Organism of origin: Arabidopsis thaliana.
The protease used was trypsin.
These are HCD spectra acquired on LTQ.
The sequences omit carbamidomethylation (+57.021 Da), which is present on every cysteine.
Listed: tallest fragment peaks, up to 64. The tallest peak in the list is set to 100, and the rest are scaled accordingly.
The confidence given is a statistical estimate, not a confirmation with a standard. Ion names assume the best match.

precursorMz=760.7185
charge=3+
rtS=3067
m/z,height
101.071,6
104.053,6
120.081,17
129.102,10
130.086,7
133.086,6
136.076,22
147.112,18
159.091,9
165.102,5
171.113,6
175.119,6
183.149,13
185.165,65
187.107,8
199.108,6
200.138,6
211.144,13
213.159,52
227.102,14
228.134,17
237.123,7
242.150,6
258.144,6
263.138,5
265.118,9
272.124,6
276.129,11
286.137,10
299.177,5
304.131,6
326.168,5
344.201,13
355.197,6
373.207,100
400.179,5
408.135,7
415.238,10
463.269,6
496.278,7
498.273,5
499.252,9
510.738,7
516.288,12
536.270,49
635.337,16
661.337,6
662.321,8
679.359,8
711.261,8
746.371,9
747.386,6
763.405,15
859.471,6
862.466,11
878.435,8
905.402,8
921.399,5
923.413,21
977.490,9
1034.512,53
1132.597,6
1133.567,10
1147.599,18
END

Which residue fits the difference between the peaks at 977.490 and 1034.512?
They sit 57.022 apart, and that matches glycine (G) (residue mass 57.021).

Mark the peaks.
{"y3": 373.207, "a2": 185.165, "y9": 1034.512, "b2": 213.159, "y4": 536.270, "immonium Y": 136.076, "b8": 923.413, "y1": 147.112, "y10": 1147.599, "internal VQ": 228.134, "y5": 635.337, "y6": 763.405, "internal PE": 227.102, "b3": 344.201, "internal PL": 211.144, "internal PL-CO": 183.149, "b5": 516.288, "y7": 862.466, "b10": 1133.567, "internal LGD": 286.137, "y1-H2O": 129.102, "b4": 415.238, "y8": 977.490, "y6-NH3": 746.371, "internal TY": 265.118, "y3^2": 187.107, "b8-H2O": 905.402, "internal TY-CO": 237.123, "internal PLLGD": 496.278, "y1-NH3": 130.086, "b6-H2O": 661.337, "immonium Q": 101.071, "y2-H2O": 258.144, "y3-H2O": 355.197, "internal GDV": 272.124, "internal PE-CO": 199.108, "immonium M": 104.053, "internal LG": 171.113, "internal VQ-CO": 200.138, "internal MAT": 304.131, "internal VY": 263.138, "internal GDVQ": 400.179, "b5-H2O": 498.273}

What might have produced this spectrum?
1) VIMATYEDPLLGDVQVYPEK (99%)

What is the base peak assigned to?
m/z 373.207 is due to y3, that is, the last 3 residues (PEK), charge 1+.

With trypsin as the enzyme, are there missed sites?
None were missed.